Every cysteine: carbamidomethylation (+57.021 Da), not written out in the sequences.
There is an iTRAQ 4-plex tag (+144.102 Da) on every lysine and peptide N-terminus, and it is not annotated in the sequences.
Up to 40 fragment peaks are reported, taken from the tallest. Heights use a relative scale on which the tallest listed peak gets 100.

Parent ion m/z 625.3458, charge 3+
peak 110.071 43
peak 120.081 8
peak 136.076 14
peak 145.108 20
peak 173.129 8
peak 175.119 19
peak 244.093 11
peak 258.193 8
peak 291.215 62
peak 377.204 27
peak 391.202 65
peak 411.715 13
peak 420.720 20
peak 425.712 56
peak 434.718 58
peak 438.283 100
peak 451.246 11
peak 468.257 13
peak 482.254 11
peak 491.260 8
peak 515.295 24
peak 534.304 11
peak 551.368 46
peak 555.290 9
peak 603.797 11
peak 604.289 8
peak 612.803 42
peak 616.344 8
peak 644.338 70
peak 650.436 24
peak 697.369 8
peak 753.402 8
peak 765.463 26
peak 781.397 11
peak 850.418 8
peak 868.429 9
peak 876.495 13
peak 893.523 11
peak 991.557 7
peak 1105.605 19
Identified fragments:
  291.215 y1 +K
  438.283 y2 +F
  551.368 y3 +I
  650.436 y4 +V
  765.463 y5 +D
  893.523 y6 +Q
  258.193 b1 +L
  515.295 b3 +QE
  644.338 b4 +E
  781.397 b5 +H
  391.202 b5++
  868.429 b6 +S
  434.718 b6++
  491.260 b7++ +L
  555.290 b8++ +Q
  612.803 b9++ +D
  876.495 y6-NH3
  850.418 b6-H2O
  425.712 b6-H2O++
  482.254 b7-H2O++
  603.797 b9-H2O++
  604.289 b9-NH3++
  616.344 a4
  753.402 a5
  244.093 int. QD
  110.071 immonium H
  120.081 immonium F
  145.108 intact tag
Call: LQEEHSLQDVIFK, 0.99
Elemental formula: C79[13C]6H136N20[15N]2O25
Error: -1.8 ppm
Backbone bonds with an ion: 11 of 12
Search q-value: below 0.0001
Source protein: Endoplasmic reticulum-Golgi intermediate compartment protein 2 (Ergic2, Q9CR89)
Position in protein: 134-146
Precursor neutral mass: 1873.016 Da
Order not fixed by the main ion series: Q2-E3

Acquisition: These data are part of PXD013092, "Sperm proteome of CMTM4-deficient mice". The biological source of the sample is Mus musculus. Peptides were produced with trypsin as the protease. Recorded on Q Exactive.